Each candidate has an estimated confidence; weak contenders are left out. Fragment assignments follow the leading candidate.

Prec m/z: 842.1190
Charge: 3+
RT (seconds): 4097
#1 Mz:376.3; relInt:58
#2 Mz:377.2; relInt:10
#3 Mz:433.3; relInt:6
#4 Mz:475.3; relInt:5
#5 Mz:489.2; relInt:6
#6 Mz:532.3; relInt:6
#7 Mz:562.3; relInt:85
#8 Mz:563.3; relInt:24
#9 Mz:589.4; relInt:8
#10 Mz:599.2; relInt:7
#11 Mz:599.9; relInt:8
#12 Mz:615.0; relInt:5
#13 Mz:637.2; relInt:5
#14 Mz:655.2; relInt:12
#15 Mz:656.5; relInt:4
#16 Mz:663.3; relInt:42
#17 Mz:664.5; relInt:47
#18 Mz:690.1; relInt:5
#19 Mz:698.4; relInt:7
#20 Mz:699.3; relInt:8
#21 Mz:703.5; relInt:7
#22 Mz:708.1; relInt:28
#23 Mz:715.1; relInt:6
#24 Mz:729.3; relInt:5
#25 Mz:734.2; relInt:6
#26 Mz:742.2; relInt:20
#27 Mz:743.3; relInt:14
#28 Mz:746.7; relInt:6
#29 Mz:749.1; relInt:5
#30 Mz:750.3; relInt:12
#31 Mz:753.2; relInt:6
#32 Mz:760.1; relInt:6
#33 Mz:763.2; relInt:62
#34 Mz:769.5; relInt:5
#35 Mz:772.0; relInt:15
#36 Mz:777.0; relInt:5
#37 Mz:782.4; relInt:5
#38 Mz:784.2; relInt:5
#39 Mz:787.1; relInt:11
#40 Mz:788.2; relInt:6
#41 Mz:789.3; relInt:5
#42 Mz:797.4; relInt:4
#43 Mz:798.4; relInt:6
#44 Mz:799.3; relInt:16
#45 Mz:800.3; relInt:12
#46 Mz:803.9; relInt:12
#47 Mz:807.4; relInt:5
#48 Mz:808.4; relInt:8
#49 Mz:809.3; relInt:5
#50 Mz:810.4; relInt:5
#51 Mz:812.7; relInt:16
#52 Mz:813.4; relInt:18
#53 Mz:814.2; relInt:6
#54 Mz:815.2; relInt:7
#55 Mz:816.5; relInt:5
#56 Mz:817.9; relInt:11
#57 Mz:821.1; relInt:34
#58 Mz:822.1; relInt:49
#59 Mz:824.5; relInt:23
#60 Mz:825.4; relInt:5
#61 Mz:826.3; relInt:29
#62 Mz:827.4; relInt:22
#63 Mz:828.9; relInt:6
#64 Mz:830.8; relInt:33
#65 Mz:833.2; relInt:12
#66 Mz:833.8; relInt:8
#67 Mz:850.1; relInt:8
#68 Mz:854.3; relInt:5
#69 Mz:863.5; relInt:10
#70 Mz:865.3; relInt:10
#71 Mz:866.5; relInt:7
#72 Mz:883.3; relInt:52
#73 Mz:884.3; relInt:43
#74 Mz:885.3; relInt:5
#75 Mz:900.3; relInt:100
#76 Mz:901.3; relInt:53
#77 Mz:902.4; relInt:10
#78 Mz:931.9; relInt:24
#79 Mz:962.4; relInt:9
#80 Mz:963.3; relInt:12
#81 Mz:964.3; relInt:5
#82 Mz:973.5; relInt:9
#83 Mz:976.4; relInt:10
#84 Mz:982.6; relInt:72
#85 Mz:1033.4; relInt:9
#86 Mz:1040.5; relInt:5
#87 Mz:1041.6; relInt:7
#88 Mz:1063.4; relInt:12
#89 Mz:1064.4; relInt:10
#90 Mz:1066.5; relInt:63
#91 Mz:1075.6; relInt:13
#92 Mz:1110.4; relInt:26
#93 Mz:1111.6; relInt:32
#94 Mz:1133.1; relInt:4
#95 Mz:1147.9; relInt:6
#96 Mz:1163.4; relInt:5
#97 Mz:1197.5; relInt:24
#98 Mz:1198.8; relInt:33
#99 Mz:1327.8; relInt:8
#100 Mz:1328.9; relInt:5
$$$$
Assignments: {"y1": 376.3, "y1+i": 377.2, "y2": 562.3, "y2+i": 563.3, "b8^2": 599.2, "y3": 663.3, "y9^2": 664.5, "b10^2": 698.4, "y10^2": 708.1, "b11^2": 772.0, "b4": 787.1, "b4+i": 788.2, "y4-H2O": 808.4, "b12^2": 821.1, "y4": 826.3, "b13^2": 850.1, "y5": 883.3, "b5": 900.3, "b5+i": 901.3, "b14^2": 931.9, "y6": 982.6, "b7": 1110.4, "b8": 1197.5, "y9": 1327.8, "y9+i": 1328.9}
Likeliest peptide: [TMT6plex]-C[Carbamidomethyl]FSYLPISPTFVGYTWK[TMT6plex]
Confidence in the match: 0.99
Modifications: a TMT 6/10/11-plex tag on the N-terminus, carbamidomethylation on C1 and a TMT 6/10/11-plex tag on K17
Monoisotopic mass: 2523.3278 Da
Bonds covered: 11 of 16
Protein match: Solute carrier family 23 member 2 (SLC23A2, Q9UGH3)
Position in protein: 615-631
Species: Homo sapiens
Residues the ladder does not order: C1-Y4, P6-I7, P9-T10

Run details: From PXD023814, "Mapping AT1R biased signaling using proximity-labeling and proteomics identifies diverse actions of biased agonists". Derived from Homo sapiens. Sample conditions: material: cells (streptavidin-enriched proximity-labeled proteins); genotype: doxycycline-inducible AT1R-APEX overexpression; extract: biotin-streptavidin enrichment; method: TMT multiplexed labeling, Orbitrap. Proteolysis: trypsin. Fragmentation mode: CID. Fragment tolerance: 0.5 m/z.